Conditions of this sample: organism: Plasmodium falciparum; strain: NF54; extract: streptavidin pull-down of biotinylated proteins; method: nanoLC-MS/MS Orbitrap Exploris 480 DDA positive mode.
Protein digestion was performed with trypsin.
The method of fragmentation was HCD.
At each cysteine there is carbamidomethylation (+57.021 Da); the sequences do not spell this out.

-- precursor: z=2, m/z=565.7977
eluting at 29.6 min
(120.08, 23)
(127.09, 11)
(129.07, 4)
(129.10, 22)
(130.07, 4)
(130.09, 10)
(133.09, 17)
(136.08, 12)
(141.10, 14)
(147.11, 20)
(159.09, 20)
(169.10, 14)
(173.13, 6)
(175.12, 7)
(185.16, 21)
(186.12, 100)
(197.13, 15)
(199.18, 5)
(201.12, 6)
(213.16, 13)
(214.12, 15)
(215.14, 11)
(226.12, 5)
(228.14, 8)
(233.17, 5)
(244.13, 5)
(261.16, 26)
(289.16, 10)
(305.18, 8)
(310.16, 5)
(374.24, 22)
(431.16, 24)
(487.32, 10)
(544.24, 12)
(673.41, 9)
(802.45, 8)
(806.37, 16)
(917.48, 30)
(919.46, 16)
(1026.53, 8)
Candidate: NVDEWILNK, 0.99
Molecular formula: C51H79N13O16 | Calculated monoisotopic mass: 1129.5768 Da | Error: +3.6 ppm | Matched intensity: 57% | Backbone bonds with an ion: 7 of 8 | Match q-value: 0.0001 | Order not fixed by the main ion series: N1-V2
Fragment annotation:
(120.08, 23) (n/a)
(127.09, 11) (n/a)
(129.07, 4) (n/a)
(129.10, 22) (y1-H2O)
(130.07, 4) (n/a)
(130.09, 10) (y1-NH3)
(133.09, 17) (n/a)
(136.08, 12) (n/a)
(141.10, 14) (n/a)
(147.11, 20) (y1)
(159.09, 20) (immonium W)
(169.10, 14) (n/a)
(173.13, 6) (n/a)
(175.12, 7) (n/a)
(185.16, 21) (n/a)
(186.12, 100) (a2)
(197.13, 15) (n/a)
(199.18, 5) (n/a)
(201.12, 6) (n/a)
(213.16, 13) (n/a)
(214.12, 15) (b2)
(215.14, 11) (n/a)
(226.12, 5) (n/a)
(228.14, 8) (int(LN))
(233.17, 5) (n/a)
(244.13, 5) (y2-NH3)
(261.16, 26) (y2)
(289.16, 10) (n/a)
(305.18, 8) (n/a)
(310.16, 5) (n/a)
(374.24, 22) (y3)
(431.16, 24) (int(DEW))
(487.32, 10) (y4)
(544.24, 12) (int(DEWI))
(673.41, 9) (y5)
(802.45, 8) (y6)
(806.37, 16) (n/a)
(917.48, 30) (y7)
(919.46, 16) (n/a)
(1026.53, 8) (n/a)